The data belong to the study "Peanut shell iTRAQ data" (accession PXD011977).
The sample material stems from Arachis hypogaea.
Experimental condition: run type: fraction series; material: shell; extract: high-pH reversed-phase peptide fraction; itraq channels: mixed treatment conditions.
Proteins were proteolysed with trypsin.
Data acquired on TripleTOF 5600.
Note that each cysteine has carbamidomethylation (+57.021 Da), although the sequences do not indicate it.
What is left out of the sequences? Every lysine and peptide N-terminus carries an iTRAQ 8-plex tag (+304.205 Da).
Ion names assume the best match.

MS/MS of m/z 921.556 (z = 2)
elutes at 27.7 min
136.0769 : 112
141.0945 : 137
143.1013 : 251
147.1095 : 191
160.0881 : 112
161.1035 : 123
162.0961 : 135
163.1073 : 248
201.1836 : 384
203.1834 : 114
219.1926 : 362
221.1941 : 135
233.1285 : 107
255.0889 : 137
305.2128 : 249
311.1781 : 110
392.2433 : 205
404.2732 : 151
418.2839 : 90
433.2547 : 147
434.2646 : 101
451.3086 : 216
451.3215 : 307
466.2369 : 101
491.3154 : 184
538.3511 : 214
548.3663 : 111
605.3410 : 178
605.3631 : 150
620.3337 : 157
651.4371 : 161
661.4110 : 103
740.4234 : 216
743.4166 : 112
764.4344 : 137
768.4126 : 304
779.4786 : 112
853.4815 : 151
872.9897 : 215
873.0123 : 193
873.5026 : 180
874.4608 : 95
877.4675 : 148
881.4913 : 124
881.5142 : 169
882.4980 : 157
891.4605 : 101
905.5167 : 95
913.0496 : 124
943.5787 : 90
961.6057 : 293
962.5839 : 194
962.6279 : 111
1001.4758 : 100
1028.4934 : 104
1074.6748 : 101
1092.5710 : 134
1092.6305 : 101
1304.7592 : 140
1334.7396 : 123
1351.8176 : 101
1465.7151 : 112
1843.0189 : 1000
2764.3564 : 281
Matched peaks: {"451.3215": "y1", "538.3511": "y2", "651.4371": "y3", "961.6057": "y6", "1074.6748": "y7", "392.2433": "b1", "491.3154": "b2", "605.3631": "b3", "768.4126": "b4", "881.5142": "b5", "1304.7592": "b9", "943.5787": "y6-H2O", "740.4234": "a4", "913.0496": "parent-NH3^2", "136.0769": "imm Y", "305.2128": "intact tag"}
Ranked matches:
#1 SVNYLPNVLSK, high, 99%
Mods: only the fixed ones
Elemental formula: C70[13C]14H140N20[15N]2O23
Share of listed intensity explained: 27%
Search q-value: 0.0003
Precursor neutral mass: 1841.097 Da
Order not shown by the fragments: P6-V8